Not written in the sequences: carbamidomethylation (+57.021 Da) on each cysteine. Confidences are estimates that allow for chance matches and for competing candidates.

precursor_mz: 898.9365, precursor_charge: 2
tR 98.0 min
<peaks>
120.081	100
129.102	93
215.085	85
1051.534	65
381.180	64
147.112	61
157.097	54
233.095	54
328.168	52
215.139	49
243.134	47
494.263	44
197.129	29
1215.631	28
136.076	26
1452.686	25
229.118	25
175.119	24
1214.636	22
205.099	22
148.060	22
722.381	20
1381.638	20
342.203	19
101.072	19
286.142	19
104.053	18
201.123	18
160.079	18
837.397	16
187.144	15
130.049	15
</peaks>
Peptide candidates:
1. MTLADDVTLDDLIM[Dioxidation]AK | 0.40
Matched peaks: 104.05 M immonium, 129.10 y(1)-H2O, 147.11 y(1), 187.14 int TL-CO, 197.13 int TL-H2O, 201.12 y(2)-NH3, 205.10 a(2), 215.09 b(2)-H2O, 215.14 int TL, 229.12 int LD, 233.10 b(2), 328.17 b(3)-H2O, 342.20 int DLI, 381.18 y(3), 494.26 y(4), 722.38 y(6), 837.40 y(7), 1051.53 y(9)

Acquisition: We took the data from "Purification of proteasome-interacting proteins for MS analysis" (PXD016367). Biological source: Homo sapiens. Protease: trypsin. The mass spectrometer used was Q Exactive, with HCD as the fragmentation method.